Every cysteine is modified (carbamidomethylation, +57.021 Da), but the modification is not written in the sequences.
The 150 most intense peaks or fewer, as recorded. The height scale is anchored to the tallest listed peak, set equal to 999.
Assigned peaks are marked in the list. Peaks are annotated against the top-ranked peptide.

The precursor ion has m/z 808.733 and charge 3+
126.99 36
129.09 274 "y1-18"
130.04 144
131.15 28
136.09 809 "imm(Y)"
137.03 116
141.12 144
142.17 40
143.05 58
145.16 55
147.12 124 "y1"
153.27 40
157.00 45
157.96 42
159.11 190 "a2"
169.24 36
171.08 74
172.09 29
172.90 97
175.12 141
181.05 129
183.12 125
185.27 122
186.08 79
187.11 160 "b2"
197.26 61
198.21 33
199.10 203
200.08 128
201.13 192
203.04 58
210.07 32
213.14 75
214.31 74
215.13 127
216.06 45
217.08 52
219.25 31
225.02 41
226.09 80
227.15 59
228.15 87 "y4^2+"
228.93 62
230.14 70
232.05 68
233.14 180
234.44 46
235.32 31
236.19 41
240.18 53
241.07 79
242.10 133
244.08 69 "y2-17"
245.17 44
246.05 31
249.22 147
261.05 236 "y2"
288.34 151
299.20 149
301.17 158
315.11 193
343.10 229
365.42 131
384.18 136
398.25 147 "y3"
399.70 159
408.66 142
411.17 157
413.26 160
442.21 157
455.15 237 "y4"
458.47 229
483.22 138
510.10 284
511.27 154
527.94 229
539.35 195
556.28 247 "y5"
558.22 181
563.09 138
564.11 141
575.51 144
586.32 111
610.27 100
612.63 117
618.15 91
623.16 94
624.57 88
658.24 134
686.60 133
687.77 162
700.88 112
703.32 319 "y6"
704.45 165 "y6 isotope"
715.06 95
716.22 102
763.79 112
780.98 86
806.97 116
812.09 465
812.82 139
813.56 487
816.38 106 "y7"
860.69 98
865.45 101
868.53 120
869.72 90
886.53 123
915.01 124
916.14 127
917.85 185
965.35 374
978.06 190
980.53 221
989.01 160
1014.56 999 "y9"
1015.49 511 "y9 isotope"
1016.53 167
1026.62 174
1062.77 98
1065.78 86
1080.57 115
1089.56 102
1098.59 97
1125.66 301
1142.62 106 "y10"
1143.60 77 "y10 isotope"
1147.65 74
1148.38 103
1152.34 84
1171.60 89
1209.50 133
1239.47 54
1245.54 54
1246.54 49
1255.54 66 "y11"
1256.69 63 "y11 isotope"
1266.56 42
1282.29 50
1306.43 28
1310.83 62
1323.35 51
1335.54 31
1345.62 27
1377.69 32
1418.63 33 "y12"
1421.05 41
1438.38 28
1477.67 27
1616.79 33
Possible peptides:
1. ADLGGDLSGGYYIQPTIFTGHNK, probability 0.99
Chemical formula: C109H162N28O35
Intensity explained: 26%
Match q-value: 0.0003
Observed mass: 2423.177 Da

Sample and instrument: Origin (species): Mycolicibacterium smegmatis. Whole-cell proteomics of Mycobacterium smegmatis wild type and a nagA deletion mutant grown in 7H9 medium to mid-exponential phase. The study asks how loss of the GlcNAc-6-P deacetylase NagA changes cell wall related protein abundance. Sample conditions: material: whole cells; medium: Middlebrook 7H9; time: mid-exponential phase (OD600 0.8); genotype: nagA deletion mutant. Proteins were subjected to digestion with trypsin. Run on Orbitrap Fusion. Low-resolution MS/MS; allow 0.5 m/z on fragment masses.